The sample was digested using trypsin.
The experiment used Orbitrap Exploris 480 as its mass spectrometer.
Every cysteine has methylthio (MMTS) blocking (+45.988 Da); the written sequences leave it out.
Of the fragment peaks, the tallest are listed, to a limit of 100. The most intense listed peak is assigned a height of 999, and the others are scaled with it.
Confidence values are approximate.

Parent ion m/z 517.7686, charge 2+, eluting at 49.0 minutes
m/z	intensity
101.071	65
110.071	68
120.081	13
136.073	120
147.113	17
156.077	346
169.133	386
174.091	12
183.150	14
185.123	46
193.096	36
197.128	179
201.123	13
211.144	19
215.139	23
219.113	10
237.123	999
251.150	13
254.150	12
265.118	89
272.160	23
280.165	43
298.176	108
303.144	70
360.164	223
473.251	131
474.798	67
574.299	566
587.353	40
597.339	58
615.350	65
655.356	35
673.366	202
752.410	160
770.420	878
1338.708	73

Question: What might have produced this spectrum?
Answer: {"TYPVTIGFH": "secure, 99%"}

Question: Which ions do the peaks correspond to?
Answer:
imm H: 110.071
imm F: 120.081
y1+: 156.077
int PV-CO: 169.133
int PV: 197.128
int VT: 201.123
int TI: 215.139
a2+: 237.123
int TIG-H2O: 254.150
b2+: 265.118
int TIG: 272.160
int PVT-H2O: 280.165
int PVT: 298.176
y2+: 303.144
y3+: 360.164
y4+: 473.251
y5+: 574.299
int PVTIGF: 615.350
y6-H2O+: 655.356
y6+: 673.366
y7-H2O+: 752.410
y7+: 770.420

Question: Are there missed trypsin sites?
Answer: None were missed.

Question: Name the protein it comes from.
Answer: Guanylate cyclase (EOD39_8564, A0A662YZ26, Acipenser ruthenus), residues 2678 to 2686; it is shared, with other genes numbering 1.

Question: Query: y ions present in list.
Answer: y1, y2, y3, y4, y5, y6 and y7.